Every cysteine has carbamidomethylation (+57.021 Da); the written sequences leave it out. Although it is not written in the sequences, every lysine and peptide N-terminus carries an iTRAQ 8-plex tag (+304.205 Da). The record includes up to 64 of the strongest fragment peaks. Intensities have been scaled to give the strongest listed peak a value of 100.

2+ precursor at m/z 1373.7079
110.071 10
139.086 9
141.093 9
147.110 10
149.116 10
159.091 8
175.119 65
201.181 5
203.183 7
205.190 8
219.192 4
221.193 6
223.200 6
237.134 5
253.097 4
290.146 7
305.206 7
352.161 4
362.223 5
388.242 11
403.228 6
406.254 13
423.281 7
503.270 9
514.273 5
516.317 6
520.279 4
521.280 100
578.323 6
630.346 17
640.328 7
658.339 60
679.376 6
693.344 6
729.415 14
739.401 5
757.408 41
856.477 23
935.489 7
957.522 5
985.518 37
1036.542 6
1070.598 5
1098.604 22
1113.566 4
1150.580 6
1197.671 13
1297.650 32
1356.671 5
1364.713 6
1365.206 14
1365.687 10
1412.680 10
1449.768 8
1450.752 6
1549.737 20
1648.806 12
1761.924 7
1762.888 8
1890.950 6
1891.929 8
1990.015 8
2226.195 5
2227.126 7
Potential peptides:
* TDHVVEIVHDFNTGAQYIIDR	almost certain, 99%
PTMs: only the fixed ones
Calculated monoisotopic mass: 2745.4029 Da
Share of listed intensity explained: 76%
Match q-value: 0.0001
Observed mass: 2745.401 Da
Peptide ends: one end was not made by the enzyme
Peak labels:
110.071 10 immonium H
139.086 9 n/a
141.093 9 n/a
147.110 10 n/a
149.116 10 n/a
159.091 8 n/a
175.119 65 y1+
201.181 5 n/a
203.183 7 n/a
205.190 8 n/a
219.192 4 n/a
221.193 6 n/a
223.200 6 n/a
237.134 5 HV internal
253.097 4 n/a
290.146 7 y2+
305.206 7 n/a
352.161 4 DHV internal
362.223 5 n/a
388.242 11 n/a
403.228 6 y3+
406.254 13 b1+
423.281 7 n/a
503.270 9 b2-H2O+
514.273 5 n/a
516.317 6 y4+
520.279 4 n/a
521.280 100 b2+
578.323 6 n/a
630.346 17 a3+
640.328 7 b3-H2O+
658.339 60 b3+
679.376 6 y5+
693.344 6 n/a
729.415 14 a4+
739.401 5 b4-H2O+
757.408 41 b4+
856.477 23 b5+
935.489 7 y8+
957.522 5 a6+
985.518 37 b6+
1036.542 6 y9+
1070.598 5 n/a
1098.604 22 b7+
1113.566 4 y19++
1150.580 6 y10+
1197.671 13 b8+
1297.650 32 y11+
1356.671 5 n/a
1364.713 6 p-H2O++
1365.206 14 p-NH3++
1365.687 10 n/a
1412.680 10 y12+
1449.768 8 b10+
1450.752 6 n/a
1549.737 20 y13+
1648.806 12 y14+
1761.924 7 y15+
1762.888 8 n/a
1890.950 6 y16+
1891.929 8 n/a
1990.015 8 y17+
2226.195 5 n/a
2227.126 7 n/a

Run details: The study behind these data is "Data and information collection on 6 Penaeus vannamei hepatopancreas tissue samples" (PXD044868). The sample was taken from Penaeus vannamei. Experimental condition: material: hepatopancreas; treatment: white spot syndrome virus infection; time: 12 h post infection. Digest: trypsin. Instrument | Q Exactive HF.